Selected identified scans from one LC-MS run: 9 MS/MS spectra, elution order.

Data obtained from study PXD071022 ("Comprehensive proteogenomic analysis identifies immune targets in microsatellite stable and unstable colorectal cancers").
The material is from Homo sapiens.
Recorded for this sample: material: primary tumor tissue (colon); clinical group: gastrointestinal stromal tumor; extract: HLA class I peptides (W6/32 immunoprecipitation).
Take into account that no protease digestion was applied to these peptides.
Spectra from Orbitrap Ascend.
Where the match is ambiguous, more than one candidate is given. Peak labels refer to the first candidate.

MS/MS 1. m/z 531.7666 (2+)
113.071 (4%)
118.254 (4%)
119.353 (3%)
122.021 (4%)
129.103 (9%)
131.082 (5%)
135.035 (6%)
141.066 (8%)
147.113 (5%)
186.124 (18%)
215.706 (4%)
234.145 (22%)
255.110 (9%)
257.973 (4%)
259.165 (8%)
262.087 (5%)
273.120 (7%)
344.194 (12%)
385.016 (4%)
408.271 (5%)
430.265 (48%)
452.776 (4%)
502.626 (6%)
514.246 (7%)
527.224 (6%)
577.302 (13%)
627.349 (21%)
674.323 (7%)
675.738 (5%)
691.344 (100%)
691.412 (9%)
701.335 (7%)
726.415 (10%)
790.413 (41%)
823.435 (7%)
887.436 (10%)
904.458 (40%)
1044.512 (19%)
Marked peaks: y1 +K (147.113), y2 +S (234.145), y4 +PV (430.265), y5 +M(ox) (577.302), y6 +N (691.344), y7 +V (790.413), y8 +N (904.458), b3 +GTN (273.120), y1-H2O (129.103), y6-CH4SO (627.349), y6-NH3 (674.323), y7-CH4SO (726.415), y8-NH3 (887.436), b2-H2O (141.066), b3-H2O (255.110), a2 (131.082), NM(ox) internal (262.087)
Proposed peptide: GTNVNM(ox)PVSK - 99%
Chemical formula: C43H75N13O16S
Calculated monoisotopic mass: 1061.5175 Da
Backbone bonds with an ion: 7 of 9
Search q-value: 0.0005

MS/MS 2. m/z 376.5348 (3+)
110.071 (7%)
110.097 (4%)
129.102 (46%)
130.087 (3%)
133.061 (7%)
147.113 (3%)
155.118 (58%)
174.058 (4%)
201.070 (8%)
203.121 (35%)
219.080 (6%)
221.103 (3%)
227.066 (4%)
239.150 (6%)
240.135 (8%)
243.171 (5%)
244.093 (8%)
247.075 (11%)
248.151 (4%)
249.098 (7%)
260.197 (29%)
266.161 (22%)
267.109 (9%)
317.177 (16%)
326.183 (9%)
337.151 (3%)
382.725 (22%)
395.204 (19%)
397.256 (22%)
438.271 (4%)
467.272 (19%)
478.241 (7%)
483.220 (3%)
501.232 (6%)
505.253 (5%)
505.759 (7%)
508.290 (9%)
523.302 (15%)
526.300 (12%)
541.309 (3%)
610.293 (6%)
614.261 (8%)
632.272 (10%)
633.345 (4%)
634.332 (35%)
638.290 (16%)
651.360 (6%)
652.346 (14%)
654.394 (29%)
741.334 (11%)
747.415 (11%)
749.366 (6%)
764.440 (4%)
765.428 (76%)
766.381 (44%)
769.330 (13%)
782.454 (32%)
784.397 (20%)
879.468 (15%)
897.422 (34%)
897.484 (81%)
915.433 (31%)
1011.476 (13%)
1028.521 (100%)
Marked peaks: y2 +KL (260.197), y3 +H (397.256), y4 +E (526.300), y5 +K (654.394), y6 +Q (782.454), y7 +D (897.484), y8 +M (1028.521), y2-NH3 (243.171), y4-H2O (508.290), y6-H2O (764.440), y6-NH3 (765.428), y6-H2O++ (382.725), y7-H2O (879.468), y8-H2O++ (505.759), a2 (203.121), MD-CO internal (219.080), DQ internal (244.093), MD internal (247.075), EH-H2O internal (249.098), HK internal (266.161), EH internal (267.109), KEH internal (395.204), DQKE internal (501.232), KEHK internal (523.302), H immonium (110.071)
Proposed peptide: VMDQKEHKL - 99%
Chemical formula: C48H82N14O15S
Calculated monoisotopic mass: 1126.5805 Da
Backbone bonds with an ion: 7 of 8
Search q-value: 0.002

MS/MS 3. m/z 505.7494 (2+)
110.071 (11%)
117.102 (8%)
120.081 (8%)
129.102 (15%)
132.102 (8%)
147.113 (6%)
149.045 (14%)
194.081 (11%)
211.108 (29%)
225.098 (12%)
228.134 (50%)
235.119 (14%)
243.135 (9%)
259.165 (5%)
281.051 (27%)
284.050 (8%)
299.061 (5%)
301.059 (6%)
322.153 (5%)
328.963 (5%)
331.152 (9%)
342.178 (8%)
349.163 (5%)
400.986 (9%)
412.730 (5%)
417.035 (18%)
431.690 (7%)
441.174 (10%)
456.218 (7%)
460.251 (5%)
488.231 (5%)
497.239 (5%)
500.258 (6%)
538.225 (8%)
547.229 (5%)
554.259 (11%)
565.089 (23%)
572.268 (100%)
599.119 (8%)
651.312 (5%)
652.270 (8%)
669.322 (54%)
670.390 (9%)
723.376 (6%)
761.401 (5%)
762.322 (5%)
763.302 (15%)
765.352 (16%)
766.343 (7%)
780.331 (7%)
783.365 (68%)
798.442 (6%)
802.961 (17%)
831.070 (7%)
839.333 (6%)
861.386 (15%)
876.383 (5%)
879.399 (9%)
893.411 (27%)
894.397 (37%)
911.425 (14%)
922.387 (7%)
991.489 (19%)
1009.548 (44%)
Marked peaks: y1 +L (132.102), y5 (572.268), y6 +P (669.322), y7 +N (783.365), y8 +Q (911.425), y8++ (456.218), b2 +VQ (228.134), b3 +N (342.178), b8 (879.399), y2-H2O (243.135), y5-H2O (554.259), y6-H2O (651.312), y7-H2O (765.352), y7-NH3 (766.343), y8-H2O (893.411), y8-NH3 (894.397), b2-NH3 (211.108), b8-H2O (861.386), b8-NH3++ (431.690), p-NH3++ (497.239), HS internal (225.098), PH internal (235.119), PHS internal (322.153), NPH internal (349.163), HSSE internal (441.174), PHSSE internal (538.225), H immonium (110.071)
Proposed peptide: VQNPHSSEL - 99%
Chemical formula: C42H67N13O16
Calculated monoisotopic mass: 1009.4829 Da
Backbone bonds with an ion: 5 of 8
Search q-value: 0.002

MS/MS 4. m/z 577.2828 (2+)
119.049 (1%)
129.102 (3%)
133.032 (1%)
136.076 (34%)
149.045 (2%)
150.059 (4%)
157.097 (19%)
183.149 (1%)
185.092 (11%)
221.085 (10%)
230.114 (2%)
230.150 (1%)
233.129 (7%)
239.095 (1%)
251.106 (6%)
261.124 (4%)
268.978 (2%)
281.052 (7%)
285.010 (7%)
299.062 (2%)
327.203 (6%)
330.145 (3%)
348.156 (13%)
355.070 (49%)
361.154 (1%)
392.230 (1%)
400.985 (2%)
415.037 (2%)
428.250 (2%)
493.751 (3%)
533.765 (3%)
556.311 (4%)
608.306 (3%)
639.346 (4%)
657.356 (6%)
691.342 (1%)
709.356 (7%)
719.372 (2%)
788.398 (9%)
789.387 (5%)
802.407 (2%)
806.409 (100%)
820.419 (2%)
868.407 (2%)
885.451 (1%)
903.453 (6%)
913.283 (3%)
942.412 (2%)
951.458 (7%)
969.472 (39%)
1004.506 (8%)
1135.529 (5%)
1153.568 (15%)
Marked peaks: y1 +M (150.059), y2 +T (251.106), y5 +KTQ (608.306), y6 +T (709.356), y7 +P (806.409), y8 +Y (969.472), y9++ +P (533.765), b2 +SP (185.092), b3 +Y (348.156), b8 (903.453), b9 +T (1004.506), y3-H2O (361.154), y6-H2O (691.342), y7-H2O (788.398), y7-NH3 (789.387), y8-H2O (951.458), b3-H2O (330.145), b8-H2O (885.451), b9-H2O++ (493.751), a2 (157.097), TQ internal (230.114), TK internal (230.150), PY-CO internal (233.129), PY internal (261.124), PTK internal (327.203), PTKT internal (428.250), PTKTQ internal (556.311), PTKTQT internal (657.356), Y immonium (136.076)
Proposed peptide: SPYPTKTQTM - 99%
Chemical formula: C50H80N12O17S
Calculated monoisotopic mass: 1152.5485 Da
Backbone bonds with an ion: 7 of 9
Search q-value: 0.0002

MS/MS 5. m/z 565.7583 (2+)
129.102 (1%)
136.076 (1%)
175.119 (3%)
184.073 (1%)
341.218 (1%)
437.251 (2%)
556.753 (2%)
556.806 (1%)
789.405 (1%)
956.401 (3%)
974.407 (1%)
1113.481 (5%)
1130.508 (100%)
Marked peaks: y1 +R (175.119), y8 (974.407), b8 (956.401), p-H2O++ (556.753), p (1130.508), Y immonium (136.076)
Proposed peptide: RSMMSAYER - 90%
Chemical formula: C45H75N15O15S2
Calculated monoisotopic mass: 1129.5008 Da
Backbone bonds with an ion: 2 of 8
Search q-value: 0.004

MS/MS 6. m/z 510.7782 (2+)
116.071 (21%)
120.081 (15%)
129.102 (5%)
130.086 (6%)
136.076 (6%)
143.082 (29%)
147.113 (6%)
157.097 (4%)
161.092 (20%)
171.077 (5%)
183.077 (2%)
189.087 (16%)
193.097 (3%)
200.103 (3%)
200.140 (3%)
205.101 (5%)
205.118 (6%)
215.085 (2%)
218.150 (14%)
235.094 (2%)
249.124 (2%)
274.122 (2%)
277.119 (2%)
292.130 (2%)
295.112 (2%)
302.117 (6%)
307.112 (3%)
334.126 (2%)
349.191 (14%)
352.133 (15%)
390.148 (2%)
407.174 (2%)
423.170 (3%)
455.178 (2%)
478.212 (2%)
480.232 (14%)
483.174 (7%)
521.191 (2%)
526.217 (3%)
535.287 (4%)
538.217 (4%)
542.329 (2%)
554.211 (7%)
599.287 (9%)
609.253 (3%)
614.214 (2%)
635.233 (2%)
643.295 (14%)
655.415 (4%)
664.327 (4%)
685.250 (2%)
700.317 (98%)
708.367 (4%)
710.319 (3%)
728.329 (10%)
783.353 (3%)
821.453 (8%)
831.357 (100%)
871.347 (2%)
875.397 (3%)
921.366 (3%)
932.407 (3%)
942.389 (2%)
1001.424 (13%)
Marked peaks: y1 +K (147.113), y6 (708.367), y7 +I (821.453), b2 +AQ (200.103), y1-H2O (129.102), y1-NH3 (130.086), b2-NH3 (183.077), F immonium (120.081)
Proposed peptide: AQINSVFNK - 90%
Chemical formula: C45H73N13O14
Calculated monoisotopic mass: 1019.5400 Da
Backbone bonds with an ion: 3 of 8
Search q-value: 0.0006
Apparently also in the isolation window: STMGYMMAK, 2+, precursor 510.22. Ions: b2 (189.087), y2 (218.150), y3 (349.191), y4 (480.232), y5 (643.295), y6 (700.317), y7 (831.357), y8 (932.407)

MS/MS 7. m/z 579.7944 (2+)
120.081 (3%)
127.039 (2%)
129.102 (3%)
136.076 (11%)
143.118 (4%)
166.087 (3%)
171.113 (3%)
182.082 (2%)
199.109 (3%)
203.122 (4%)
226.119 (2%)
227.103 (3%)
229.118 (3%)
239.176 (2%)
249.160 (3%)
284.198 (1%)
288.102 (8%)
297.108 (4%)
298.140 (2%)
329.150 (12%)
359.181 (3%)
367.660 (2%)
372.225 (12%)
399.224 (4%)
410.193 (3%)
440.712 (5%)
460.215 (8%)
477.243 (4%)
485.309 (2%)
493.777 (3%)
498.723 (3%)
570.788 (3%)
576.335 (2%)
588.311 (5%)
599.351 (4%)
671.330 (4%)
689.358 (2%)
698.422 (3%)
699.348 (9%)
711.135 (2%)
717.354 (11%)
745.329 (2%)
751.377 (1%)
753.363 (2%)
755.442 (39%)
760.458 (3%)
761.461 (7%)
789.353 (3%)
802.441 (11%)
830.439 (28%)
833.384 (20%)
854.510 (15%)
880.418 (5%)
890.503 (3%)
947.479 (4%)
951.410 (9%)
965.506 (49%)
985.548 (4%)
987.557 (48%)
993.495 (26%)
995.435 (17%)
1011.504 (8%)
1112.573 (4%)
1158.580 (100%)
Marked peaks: y1 +F (166.087), y2 +Y (329.150), b4 (460.215), b5 +K (588.311), b6 +E (717.354), b6++ (359.181), b7 +L (830.439), b8 +Y (993.495), b6-H2O (699.348), a6 (689.358), a7 (802.441), a8 (965.506), p-H2O++ (570.788), p (1158.580), F immonium (120.081), Y immonium (136.076)
Proposed peptide: RTSDKELYF - 99%
Chemical formula: C52H79N13O17
Calculated monoisotopic mass: 1157.5717 Da
Backbone bonds with an ion: 5 of 8
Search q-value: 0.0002
Apparently also in the isolation window: SSMVGVNLPQK, 2+, precursor 580.31. Ions: y3 (372.225), y4 (485.309), y5 (599.351), y6 (698.422), y7 (755.442), y8 (854.510), y9 (985.548)

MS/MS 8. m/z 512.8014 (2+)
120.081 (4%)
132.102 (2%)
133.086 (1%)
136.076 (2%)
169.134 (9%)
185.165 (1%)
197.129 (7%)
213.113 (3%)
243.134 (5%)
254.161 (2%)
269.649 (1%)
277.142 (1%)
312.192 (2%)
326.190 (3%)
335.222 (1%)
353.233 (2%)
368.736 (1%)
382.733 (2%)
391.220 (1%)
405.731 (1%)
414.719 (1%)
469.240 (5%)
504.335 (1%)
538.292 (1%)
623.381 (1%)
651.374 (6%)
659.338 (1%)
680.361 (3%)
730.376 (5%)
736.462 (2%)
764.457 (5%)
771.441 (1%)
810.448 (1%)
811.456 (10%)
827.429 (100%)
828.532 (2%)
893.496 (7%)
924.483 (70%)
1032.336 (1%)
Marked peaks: y1 +L (132.102), y6 (771.441), b2 +RP (254.161), b3 +H (391.220), b4 +F (538.292), b4++ (269.649), b5 +L (651.374), b5++ (326.190), b6 +I (764.457), b6++ (382.733), b7 +E (893.496), y2-H2O (243.134), a5 (623.381), a6 (736.462), F immonium (120.081)
Proposed peptide: RPHFLIEL - 90%
Chemical formula: C49H77N13O11
Calculated monoisotopic mass: 1023.5866 Da
Backbone bonds with an ion: 6 of 7
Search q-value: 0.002

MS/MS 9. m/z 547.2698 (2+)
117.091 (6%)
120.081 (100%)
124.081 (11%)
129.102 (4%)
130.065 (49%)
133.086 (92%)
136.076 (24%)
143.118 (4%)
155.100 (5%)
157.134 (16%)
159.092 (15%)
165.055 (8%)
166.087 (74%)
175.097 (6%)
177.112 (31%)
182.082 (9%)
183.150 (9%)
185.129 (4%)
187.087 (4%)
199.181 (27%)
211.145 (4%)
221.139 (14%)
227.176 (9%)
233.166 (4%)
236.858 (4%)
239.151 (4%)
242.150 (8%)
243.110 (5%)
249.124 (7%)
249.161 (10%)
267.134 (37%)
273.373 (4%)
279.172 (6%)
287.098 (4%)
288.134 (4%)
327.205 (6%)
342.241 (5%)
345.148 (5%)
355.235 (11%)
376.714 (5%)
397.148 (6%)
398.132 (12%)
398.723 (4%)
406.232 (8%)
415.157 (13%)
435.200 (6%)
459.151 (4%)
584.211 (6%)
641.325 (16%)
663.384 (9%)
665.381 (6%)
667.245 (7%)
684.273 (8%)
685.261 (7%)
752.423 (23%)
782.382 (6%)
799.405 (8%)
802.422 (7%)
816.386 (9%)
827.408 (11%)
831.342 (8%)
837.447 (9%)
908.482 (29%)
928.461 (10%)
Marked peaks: y1 +F (166.087), y2 +T (267.134), b2 +LI (227.176), b3 +Q (355.235), b6 +NGD (641.325), b7 +W (827.408), b8 +T (928.461), y2-H2O (249.124), y3-H2O (435.200), a2 (199.181), a7 (799.405), NGD internal (287.098), QNGD internal (415.157), F immonium (120.081), W immonium (159.092)
Proposed peptide: LIQNGDWTF - 98%
Chemical formula: C51H72N12O15
Calculated monoisotopic mass: 1092.5240 Da
Backbone bonds with an ion: 5 of 8
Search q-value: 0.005